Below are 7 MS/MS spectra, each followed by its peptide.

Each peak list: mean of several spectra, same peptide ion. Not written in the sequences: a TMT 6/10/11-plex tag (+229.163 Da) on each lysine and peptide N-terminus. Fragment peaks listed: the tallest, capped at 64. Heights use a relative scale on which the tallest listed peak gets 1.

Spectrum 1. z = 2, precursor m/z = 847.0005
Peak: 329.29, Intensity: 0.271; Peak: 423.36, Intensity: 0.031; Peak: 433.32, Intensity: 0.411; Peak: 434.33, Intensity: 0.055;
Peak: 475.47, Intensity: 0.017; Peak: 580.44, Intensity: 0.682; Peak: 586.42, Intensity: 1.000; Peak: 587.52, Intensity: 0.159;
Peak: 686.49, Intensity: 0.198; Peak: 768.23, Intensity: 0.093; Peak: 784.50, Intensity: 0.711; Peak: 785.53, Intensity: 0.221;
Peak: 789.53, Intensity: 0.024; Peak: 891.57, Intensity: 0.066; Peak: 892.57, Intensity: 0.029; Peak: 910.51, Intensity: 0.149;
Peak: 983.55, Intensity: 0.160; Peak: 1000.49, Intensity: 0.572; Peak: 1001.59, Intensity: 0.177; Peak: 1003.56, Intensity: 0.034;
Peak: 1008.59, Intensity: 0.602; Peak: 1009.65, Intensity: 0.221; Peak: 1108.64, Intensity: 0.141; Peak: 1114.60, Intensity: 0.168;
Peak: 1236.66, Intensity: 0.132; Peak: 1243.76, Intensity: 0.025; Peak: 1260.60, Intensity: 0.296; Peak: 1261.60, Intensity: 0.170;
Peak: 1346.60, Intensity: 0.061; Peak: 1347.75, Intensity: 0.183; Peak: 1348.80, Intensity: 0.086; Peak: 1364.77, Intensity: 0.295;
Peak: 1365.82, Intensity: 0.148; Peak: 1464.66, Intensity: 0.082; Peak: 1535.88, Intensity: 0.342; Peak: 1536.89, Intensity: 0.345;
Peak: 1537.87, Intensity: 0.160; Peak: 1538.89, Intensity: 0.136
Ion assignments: 433.32 is y2 +GK | 580.44 is y3 +F | 1008.59 is y7 | 1236.66 is y9 +EV | 1364.77 is y10 +Q | 329.29 is b1 +V | 586.42 is b3 +QE | 784.50 is b5 +VV | 1000.49 is b7 +SE | 1260.60 is b9 +IF | 891.57 is y6-H2O | 1347.75 is y10-NH3 | 983.55 is b7-NH3 | 1243.76 is b9-NH3 | 434.33 is y2 13C | 587.52 is b3 13C | 785.53 is b5 13C | 1001.59 is b7 13C | 1009.65 is y7 13C | 1261.60 is b9 13C | 1348.80 is y10-NH3 13C | 1365.82 is y10 13C
Putative peptide: VQEVVSEIFGK - near certain

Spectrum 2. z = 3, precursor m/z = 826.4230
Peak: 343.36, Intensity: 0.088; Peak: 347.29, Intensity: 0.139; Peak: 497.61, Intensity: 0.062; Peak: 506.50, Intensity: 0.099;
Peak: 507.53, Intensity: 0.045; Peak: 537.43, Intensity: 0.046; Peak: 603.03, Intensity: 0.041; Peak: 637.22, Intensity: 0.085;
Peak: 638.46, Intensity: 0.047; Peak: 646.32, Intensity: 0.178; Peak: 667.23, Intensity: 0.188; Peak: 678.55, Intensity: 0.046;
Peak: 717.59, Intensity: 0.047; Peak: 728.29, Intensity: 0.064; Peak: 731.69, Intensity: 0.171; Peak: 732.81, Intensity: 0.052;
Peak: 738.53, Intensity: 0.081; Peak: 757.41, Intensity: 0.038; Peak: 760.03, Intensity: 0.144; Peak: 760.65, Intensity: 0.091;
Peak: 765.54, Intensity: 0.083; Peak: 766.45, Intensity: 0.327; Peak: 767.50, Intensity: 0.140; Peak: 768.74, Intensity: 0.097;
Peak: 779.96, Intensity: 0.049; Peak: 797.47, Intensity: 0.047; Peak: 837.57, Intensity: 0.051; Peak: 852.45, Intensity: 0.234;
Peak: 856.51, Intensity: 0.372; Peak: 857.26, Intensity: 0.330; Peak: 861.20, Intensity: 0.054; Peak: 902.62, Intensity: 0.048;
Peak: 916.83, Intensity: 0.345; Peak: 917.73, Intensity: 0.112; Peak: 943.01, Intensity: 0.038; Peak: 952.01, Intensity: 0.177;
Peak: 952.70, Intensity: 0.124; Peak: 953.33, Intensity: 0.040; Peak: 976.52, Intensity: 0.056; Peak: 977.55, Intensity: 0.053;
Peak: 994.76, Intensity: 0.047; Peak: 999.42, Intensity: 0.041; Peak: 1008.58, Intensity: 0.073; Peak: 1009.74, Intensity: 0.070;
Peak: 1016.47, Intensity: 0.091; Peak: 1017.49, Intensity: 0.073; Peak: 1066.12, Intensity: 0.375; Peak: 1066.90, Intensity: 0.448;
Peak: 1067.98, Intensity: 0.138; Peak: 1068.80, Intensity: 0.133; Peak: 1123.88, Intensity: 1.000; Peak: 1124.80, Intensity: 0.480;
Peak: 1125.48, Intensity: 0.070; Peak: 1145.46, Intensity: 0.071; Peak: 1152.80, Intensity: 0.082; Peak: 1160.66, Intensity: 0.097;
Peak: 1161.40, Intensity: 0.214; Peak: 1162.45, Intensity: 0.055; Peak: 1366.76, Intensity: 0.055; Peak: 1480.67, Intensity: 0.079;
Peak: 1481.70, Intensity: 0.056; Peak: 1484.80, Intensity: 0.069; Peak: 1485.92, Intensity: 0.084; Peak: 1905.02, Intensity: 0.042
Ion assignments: 347.29 is y3 +DGR | 646.32 is y6 +AID | 1016.47 is y10 | 1145.46 is y11 +E | 1484.80 is y14 +PLE | 856.51 is y16^2+ +AR | 343.36 is b1 +L | 506.50 is b2 +Y | 766.45 is b4 +ME | 837.57 is b5 +A | 497.61 is b6^2+ +R | 667.23 is b9^2+ +PLE | 731.69 is b10^2+ +E | 760.03 is b11^2+ +G | 852.45 is b13^2+ +LA | 916.83 is b14^2+ +E | 952.01 is b15^2+ +A | 1008.58 is b16^2+ +I | 1066.12 is b17^2+ +D | 1123.88 is b18^2+ +D | 757.41 is y7-H2O | 976.52 is b6-NH3 | 943.01 is b15-H2O^2+ | 738.53 is a4 | 507.53 is b2 13C | 767.50 is b4 13C | 1017.49 is y10 13C
Putative peptide: LYMEARPLEEGLAEAIDDGR - near certain

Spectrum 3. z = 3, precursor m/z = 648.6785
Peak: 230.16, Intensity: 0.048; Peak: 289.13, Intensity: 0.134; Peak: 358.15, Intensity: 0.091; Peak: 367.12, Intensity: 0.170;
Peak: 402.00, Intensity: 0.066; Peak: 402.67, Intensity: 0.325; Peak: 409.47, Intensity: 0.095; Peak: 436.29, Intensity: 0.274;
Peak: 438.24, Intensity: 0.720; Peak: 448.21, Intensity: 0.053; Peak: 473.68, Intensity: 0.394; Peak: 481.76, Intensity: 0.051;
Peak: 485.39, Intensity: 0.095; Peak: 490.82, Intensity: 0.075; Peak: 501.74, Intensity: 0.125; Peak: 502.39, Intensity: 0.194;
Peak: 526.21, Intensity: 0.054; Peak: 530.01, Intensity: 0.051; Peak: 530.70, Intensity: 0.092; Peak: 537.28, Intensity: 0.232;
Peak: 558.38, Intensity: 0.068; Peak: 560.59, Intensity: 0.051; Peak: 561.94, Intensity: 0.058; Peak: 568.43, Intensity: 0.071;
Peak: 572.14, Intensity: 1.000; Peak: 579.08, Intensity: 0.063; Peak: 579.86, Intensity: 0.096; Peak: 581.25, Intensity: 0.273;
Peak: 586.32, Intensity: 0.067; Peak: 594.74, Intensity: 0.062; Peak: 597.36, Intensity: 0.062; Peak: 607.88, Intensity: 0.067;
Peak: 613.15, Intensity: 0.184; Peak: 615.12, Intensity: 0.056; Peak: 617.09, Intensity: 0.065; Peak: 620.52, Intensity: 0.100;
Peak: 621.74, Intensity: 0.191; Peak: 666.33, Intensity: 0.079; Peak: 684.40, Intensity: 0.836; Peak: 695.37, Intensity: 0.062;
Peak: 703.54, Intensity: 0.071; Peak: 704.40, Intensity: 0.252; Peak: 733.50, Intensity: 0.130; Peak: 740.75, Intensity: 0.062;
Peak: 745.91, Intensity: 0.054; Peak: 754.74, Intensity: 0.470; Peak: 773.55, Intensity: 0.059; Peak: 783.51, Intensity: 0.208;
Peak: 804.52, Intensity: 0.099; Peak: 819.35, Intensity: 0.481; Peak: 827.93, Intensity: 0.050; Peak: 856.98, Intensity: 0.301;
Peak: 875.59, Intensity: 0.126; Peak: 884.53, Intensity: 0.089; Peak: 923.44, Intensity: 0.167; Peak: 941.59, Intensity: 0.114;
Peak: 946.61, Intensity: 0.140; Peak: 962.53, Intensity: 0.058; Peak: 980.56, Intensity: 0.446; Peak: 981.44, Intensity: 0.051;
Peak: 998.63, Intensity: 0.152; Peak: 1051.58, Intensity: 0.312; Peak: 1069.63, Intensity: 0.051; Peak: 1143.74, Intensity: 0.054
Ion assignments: 289.13 is y3 +GGR | 436.29 is y4 +F | 537.28 is y5 +T | 684.40 is y6 +F | 783.51 is y7 +V | 884.53 is y8 +T | 941.59 is y9 +G | 998.63 is y10 +G | 1069.63 is y11 +A | 485.39 is b3 +VGV | 586.32 is b4 +T | 733.50 is b5 +M(+15.99) | 804.52 is b6 +A | 875.59 is b7 +A | 946.61 is b8 +A | 502.39 is b9^2+ +G | 530.70 is b10^2+ +G | 581.25 is b11^2+ +T | 704.40 is b13^2+ +VF | 754.74 is b14^2+ +T | 856.98 is b16^2+ +FG | 666.33 is y6-H2O | 490.82 is y10-H2O^2+ | 561.94 is y12-H2O^2+ | 597.36 is y13-H2O^2+ | 568.43 is b4-H2O | 1143.74 is b11-H2O
Putative peptide: VGVTM(+15.99)AAAGGTVFTFGGR - near certain

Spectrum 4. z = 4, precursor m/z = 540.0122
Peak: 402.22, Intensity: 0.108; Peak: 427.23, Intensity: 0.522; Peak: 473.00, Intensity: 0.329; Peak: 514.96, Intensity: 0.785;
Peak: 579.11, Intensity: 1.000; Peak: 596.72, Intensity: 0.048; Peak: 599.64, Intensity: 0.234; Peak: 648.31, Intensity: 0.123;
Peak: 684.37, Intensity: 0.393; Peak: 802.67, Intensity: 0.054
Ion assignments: 427.23 is y3 +HDR | 684.37 is y5 +QE | 473.00 is y7^2+ +PY | 514.96 is b7^2+ | 579.11 is b8^2+ +Q | 599.64 is y15-H2O^3+ or y15-NH3^3+
Putative peptide: NLRGDDQQGPYQEHDR - very likely

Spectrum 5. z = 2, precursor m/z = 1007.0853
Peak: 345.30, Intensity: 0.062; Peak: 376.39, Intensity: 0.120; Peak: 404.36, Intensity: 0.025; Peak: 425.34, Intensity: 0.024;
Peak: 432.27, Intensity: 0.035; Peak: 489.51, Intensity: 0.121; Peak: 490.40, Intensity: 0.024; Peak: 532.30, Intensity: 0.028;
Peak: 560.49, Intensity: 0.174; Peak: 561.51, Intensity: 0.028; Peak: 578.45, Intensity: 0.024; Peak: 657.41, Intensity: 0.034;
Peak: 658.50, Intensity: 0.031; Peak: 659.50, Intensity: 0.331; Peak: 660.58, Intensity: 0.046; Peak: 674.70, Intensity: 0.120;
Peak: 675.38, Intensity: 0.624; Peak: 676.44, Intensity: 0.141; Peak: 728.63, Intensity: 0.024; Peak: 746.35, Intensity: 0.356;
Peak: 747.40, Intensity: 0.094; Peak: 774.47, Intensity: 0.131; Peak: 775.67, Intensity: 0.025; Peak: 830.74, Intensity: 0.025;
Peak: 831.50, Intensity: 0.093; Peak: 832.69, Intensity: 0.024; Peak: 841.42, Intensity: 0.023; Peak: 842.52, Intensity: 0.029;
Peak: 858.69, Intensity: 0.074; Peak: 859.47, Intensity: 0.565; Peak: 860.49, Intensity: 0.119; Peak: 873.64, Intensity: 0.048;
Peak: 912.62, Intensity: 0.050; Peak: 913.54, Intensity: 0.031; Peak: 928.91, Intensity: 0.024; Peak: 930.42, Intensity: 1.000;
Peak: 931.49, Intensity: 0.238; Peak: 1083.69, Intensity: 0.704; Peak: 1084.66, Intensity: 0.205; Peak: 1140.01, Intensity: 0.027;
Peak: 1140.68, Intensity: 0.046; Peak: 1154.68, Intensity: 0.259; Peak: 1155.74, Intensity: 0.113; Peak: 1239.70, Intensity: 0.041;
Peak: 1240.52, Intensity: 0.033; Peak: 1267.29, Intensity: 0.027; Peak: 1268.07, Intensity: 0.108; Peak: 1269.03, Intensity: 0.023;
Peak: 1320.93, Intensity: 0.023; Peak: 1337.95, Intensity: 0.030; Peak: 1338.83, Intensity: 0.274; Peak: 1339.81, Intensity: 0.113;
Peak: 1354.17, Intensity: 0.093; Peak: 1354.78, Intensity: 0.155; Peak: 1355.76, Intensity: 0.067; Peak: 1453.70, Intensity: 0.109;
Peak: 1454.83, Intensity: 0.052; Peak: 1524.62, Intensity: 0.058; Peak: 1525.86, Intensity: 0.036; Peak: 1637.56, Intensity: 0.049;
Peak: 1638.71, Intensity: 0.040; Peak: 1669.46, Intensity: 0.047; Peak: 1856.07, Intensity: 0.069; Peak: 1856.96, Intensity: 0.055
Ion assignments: 376.39 is y1 +K | 489.51 is y2 +L | 560.49 is y3 +A | 659.50 is y4 +V | 774.47 is y5 +D | 873.64 is y6 +V | 1083.69 is y8 +PL | 1154.68 is y9 +A | 1268.07 is y10 +L | 1338.83 is y11 +A | 345.30 is b1 +D | 432.27 is b2 +S | 675.38 is b4 +QD | 746.35 is b5 +A | 859.47 is b6 +L | 930.42 is b7 +A | 1140.68 is b9 +PL | 1239.70 is b10 +V | 1354.78 is b11 +D | 1453.70 is b12 +V | 1320.93 is y11-H2O | 657.41 is b4-H2O | 841.42 is b6-H2O | 842.52 is b6-NH3 | 912.62 is b7-H2O | 404.36 is a2 | 532.30 is a3 | 831.50 is a6 | 490.40 is y2 13C | 561.51 is y3 13C | 660.58 is y4 13C | 676.44 is b4 13C | 747.40 is b5 13C | 860.49 is b6 13C | 931.49 is b7 13C | 1084.66 is y8 13C | 1155.74 is y9 13C | 1240.52 is b10 13C | 1269.03 is y10 13C | 1339.81 is y11 13C | 1355.76 is b11 13C | 1454.83 is b12 13C
Putative peptide: DSQDALAPLVDVALK - near certain

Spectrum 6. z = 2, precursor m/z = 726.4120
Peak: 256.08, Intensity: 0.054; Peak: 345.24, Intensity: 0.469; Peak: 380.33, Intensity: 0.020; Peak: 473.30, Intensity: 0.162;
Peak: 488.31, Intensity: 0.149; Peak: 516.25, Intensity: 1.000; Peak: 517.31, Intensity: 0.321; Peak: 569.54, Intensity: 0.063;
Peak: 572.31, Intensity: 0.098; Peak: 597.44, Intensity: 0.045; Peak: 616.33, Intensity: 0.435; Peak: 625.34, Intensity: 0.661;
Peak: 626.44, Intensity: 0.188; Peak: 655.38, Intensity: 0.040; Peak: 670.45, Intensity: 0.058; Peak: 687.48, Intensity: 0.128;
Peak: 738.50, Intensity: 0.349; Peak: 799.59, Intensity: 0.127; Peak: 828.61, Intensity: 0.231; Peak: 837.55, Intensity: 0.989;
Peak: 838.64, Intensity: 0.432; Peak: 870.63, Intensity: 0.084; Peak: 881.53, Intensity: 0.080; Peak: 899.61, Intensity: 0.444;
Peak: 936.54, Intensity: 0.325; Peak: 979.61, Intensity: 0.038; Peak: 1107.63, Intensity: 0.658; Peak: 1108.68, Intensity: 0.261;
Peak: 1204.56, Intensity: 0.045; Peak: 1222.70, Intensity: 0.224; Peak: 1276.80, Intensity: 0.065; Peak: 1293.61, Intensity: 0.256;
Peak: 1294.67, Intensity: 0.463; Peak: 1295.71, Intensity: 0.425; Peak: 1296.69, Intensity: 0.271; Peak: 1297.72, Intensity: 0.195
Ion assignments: 625.34 is y6 | 738.50 is y7 +L | 837.55 is y8 +V | 936.54 is y9 +V | 1107.63 is y11 +GN | 345.24 is b1 +D | 516.25 is b3 +GN | 597.44 is b4-H2O | 881.53 is b7-NH3 | 488.31 is a3 | 517.31 is b3 13C | 626.44 is y6 13C | 838.64 is y8 13C | 1108.68 is y11 13C
Putative peptide: DGNVVLAPANPR - very likely

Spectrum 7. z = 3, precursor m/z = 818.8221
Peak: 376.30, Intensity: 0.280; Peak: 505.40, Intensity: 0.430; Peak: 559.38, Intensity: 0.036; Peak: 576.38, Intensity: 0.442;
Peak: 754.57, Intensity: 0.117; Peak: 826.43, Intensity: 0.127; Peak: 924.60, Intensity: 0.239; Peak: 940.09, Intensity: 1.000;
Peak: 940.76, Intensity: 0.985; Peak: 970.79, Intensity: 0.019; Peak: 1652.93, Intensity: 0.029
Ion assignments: 376.30 is y1 +K | 505.40 is y2 +E | 576.38 is y3 +A | 754.57 is b6 | 924.60 is b8 +AV | 826.43 is b15^2+ | 940.09 is b17^2+ +NI | 559.38 is y3-NH3
Putative peptide: IGLAGLAVMGQNLALNIAEK - very likely

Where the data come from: The sample originates from Zea mays. Fragment ions were generated by CID. Expect fragment mass errors of up to 0.5 m/z.